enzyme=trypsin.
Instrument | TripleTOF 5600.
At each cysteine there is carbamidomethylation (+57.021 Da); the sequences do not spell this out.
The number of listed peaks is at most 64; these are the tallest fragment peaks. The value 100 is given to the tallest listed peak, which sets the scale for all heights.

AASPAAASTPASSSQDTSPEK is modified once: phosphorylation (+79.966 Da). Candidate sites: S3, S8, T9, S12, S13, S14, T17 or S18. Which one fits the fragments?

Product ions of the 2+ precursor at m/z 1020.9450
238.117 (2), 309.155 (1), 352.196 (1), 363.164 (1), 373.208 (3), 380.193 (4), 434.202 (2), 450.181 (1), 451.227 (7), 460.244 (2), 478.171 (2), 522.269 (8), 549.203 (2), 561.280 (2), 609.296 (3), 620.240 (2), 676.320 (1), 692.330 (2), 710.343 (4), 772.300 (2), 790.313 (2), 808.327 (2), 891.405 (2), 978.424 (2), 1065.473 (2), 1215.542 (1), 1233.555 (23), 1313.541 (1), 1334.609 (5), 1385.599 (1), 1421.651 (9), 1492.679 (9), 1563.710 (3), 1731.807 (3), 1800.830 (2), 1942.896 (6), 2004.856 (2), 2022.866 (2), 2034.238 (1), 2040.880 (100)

The position is S3, as in AAS(ph)PAAASTPASSSQDTSPEK. A modification at S3 accounts for y14 at 1421.651, y15 at 1492.679 and y18 at 1731.807, whereas one at S8 does not. Take y13 at 1334.609, y14 at 1421.651 and y15 at 1492.679: this evidence fits S3 and not T9. Checked against y12 at 1233.555, y14 at 1421.651 and y15 at 1492.679: S3 fits, no fit for S12.

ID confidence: 99%
Assigned peaks:
m/z 373.208: y3
m/z 460.244: y4
m/z 561.280: y5
m/z 676.320: y6
m/z 891.405: y8
m/z 978.424: y9
m/z 1065.473: y10
m/z 1233.555: y12
m/z 1334.609: y13
m/z 1421.651: y14
m/z 1492.679: y15
m/z 1563.710: y16
m/z 1731.807: y18
m/z 478.171: b5
m/z 549.203: b6
m/z 620.240: b7
m/z 808.327: b9
m/z 1215.542: y12-H2O
m/z 1800.830: y19-H3PO4
m/z 309.155: b4-H3PO4
m/z 380.193: b5-H3PO4
m/z 451.227: b6-H3PO4
m/z 522.269: b7-H3PO4
m/z 609.296: b8-H3PO4
m/z 710.343: b9-H3PO4
m/z 790.313: b9-H2O
m/z 2040.880: prec